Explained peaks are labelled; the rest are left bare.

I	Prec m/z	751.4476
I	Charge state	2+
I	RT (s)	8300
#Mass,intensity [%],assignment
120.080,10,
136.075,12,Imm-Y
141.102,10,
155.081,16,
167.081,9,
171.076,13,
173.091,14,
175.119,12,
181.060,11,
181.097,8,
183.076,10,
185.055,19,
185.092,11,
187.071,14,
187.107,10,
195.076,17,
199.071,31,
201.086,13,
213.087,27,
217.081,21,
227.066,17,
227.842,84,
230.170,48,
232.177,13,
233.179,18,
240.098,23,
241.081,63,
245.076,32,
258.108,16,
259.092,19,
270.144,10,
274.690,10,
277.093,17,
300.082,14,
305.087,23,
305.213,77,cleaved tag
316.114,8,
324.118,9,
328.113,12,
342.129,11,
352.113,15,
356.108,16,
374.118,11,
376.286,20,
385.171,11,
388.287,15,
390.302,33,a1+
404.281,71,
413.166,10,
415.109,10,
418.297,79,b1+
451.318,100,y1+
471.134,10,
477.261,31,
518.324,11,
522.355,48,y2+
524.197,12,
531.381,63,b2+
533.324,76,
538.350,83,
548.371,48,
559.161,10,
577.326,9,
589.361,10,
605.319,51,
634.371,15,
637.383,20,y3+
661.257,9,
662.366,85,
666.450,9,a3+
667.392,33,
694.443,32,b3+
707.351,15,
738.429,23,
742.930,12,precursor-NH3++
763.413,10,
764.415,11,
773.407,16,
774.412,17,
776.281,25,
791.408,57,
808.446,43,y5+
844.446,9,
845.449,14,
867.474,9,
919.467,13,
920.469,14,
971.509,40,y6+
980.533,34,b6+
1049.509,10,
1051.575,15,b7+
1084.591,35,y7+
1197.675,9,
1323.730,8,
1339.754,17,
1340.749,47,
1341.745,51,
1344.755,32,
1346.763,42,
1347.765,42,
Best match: [TMTpro]-LLYGNDAK[TMTpro] (99%)
Modifications: a TMTpro tag on the N-terminus and a TMTpro tag on K8 | Formula: C56[13C]14H114N12[15N]4O19 | Mass error: +0.6 ppm | Share of listed intensity explained: 26% | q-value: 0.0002 | Order taken from the database: G4-N5

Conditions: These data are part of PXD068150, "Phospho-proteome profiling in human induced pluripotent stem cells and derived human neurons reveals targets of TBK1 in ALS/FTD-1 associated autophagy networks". Sample: Homo sapiens. The sample: method: TMTpro 18-plex, Orbitrap HCD MS2. Protein digestion was performed with trypsin. Note that fragmentation was by HCD.